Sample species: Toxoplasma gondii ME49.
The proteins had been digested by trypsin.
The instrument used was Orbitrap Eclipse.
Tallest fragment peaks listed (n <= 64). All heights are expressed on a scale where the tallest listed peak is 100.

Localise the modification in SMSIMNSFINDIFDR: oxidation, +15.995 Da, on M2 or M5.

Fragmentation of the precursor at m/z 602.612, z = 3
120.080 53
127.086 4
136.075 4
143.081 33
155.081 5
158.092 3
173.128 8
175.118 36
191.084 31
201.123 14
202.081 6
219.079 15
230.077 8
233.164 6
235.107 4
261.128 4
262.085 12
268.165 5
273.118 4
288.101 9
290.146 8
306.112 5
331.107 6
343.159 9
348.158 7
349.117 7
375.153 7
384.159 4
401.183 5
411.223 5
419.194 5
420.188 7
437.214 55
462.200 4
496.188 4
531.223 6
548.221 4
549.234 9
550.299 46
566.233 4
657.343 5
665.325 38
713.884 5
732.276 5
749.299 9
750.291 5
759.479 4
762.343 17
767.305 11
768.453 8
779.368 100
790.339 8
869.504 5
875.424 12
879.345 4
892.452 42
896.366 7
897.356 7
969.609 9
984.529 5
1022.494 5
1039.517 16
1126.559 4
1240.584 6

Fits M5, not M2: b2+ at 219.079, b3+ at 306.112 and b4+ at 419.194. It is on M5, making the peptide SMSIM[Oxidation]NSFINDIFDR.

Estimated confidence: 0.99
Assigned peaks:
120.080 F immonium
158.092 y1-NH3+
173.128 int. SI-CO
175.118 y1+
191.084 a2+
201.123 int. SI
202.081 int. NS
219.079 b2+
230.077 int. ND
235.107 int. SF
261.128 int. IM[Oxidation]
262.085 int. M[Oxidation]N
273.118 y2-NH3+
288.101 b3-H2O+
290.146 y2+
306.112 b3+
331.107 int. M[Oxidation]NS-H2O
343.159 int. IND
348.158 int. SIM[Oxidation]
349.117 int. M[Oxidation]NS
401.183 b4-H2O+
419.194 b4+
420.188 y3-NH3+
437.214 y3+
462.200 int. SIM[Oxidation]N
496.188 int. M[Oxidation]NSF
548.221 b5-H2O+
550.299 y4+
566.233 b5+
665.325 y5+
749.299 b7-H2O+
762.343 y6-NH3+
767.305 b7+
779.368 y6+
875.424 y7-NH3+
892.452 y7+
896.366 b8-H2O+
897.356 b8-NH3+
1022.494 y8-NH3+
1039.517 y8+
1126.559 y9+
1240.584 y10+
Likely co-fragmented peptide: GPLLLSELDTPFHLVR, 3+, precursor 603.01. Ions: b2+ 155.081, b3+ 268.165, y6+ 768.453, y7+ 869.504, y8+ 984.529